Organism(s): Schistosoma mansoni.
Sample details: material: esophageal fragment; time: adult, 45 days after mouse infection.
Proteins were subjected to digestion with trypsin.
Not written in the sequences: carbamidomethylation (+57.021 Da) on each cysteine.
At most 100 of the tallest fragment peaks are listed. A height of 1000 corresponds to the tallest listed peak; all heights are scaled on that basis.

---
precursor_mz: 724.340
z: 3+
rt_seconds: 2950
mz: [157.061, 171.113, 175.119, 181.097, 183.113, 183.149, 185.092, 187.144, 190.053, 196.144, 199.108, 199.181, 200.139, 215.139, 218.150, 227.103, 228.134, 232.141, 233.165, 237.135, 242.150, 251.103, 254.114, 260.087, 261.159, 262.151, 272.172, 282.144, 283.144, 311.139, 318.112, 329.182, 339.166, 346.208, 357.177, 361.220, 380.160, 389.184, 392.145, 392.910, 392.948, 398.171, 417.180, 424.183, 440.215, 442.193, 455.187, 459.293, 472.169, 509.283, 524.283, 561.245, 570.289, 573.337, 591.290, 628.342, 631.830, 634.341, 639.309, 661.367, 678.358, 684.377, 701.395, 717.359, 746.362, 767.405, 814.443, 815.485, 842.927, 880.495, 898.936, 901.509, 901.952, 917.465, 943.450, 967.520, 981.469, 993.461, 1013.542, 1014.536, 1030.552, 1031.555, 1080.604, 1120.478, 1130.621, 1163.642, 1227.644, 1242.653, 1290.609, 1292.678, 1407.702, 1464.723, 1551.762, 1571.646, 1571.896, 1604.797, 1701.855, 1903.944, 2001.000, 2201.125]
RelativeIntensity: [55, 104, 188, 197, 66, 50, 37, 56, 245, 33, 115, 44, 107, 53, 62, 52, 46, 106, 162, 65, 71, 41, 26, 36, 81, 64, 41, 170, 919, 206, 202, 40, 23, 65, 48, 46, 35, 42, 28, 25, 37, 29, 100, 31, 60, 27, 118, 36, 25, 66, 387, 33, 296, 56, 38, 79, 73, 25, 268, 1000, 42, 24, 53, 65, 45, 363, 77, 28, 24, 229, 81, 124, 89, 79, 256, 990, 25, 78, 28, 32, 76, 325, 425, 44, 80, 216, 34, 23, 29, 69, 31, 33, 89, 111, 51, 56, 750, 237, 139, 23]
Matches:
1. FYSSASGDEM[Oxidation]ISLKDYVSR | secure, 99%
PTMs: oxidation on M10 | Molecular formula: C94H143N23O34S | Calculated monoisotopic mass: 2169.9889 Da | Share of listed intensity explained: 37% | Bonds covered: 12 of 18 | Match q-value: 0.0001 | Precursor neutral mass: 2169.998 Da | Order not fixed by the main ion series: F1-Y2, S4-E9
Fragment assignments:
967.520 → y8
283.144 → a2
1080.604 → y9
524.283 → y4
767.405 → y6
639.309 → y5
880.495 → y7
1163.642 → y10-CH4SO
311.139 → b2
175.119 → y1
1551.762 → y14-CH4SO
1292.678 → y11-CH4SO
262.151 → y2
361.220 → y3
260.087 → int(SGD)
380.160 → b3-H2O
1227.644 → y10
398.171 → b3